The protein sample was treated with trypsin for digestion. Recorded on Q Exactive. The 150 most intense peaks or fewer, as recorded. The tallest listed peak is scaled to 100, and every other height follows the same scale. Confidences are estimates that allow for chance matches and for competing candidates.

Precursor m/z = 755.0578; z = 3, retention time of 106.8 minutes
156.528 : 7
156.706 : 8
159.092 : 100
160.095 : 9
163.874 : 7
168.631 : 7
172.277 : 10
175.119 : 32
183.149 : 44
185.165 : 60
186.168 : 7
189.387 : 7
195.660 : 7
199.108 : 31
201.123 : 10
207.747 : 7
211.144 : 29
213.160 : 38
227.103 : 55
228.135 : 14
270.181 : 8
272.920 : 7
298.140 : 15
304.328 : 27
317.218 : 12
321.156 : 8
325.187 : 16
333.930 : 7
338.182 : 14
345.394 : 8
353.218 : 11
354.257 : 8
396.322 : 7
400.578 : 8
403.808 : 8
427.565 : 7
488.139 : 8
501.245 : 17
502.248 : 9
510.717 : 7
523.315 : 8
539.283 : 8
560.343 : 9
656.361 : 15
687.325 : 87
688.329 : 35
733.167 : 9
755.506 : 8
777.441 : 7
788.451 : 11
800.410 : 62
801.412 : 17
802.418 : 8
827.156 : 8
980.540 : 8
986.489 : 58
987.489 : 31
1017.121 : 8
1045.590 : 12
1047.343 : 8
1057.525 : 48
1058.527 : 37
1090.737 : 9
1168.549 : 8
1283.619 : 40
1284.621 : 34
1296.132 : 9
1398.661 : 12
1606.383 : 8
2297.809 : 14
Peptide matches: {"VLGTVGEPINPEAWLWYYR": 0.99}
Mods: none
Elemental formula: C109H155N25O28
Share of listed intensity explained: 76%
Bond coverage: 11 of 18
Order taken from the database: V1-L2, T4-E7, P8-N10, P11-E12
Labelled peaks: 175.12 -> y(1) +R | 338.18 -> y(2) +Y | 501.25 -> y(3) +Y | 687.33 -> y(4) +W | 800.41 -> y(5) +L | 986.49 -> y(6) +W | 1057.53 -> y(7) +A | 1283.62 -> y(9) +PE | 213.16 -> b(2) +VL | 270.18 -> b(3) +G | 656.36 -> b(7) | 980.54 -> b(10) +PIN | 321.16 -> y(2)-NH3 | 1168.55 -> y(8)-H2O | 353.22 -> b(4)-H2O | 185.17 -> a(2) | 183.15 -> int(PI-CO) | 199.11 -> int(EP-CO) | 201.12 -> int(TV) | 211.14 -> int(PI) | 227.10 -> int(EP) | 228.14 -> int(IN) | 298.14 -> int(PEA) | 325.19 -> int(PIN) | 159.09 -> Imm-W | 160.10 -> Imm-W+i | 186.17 -> a(2)+i | 502.25 -> y(3)+i | 688.33 -> y(4)+i | 801.41 -> y(5)+i | 802.42 -> y(5)+2i | 987.49 -> y(6)+i | 1058.53 -> y(7)+i | 1284.62 -> y(9)+i
Likely also present: LVSQLPPAVQALTGVDLSGVLGK (3+), giving 317.22 -> y(3) | 560.34 -> y(6) | 788.45 -> y(8) | 1045.59 -> y(11)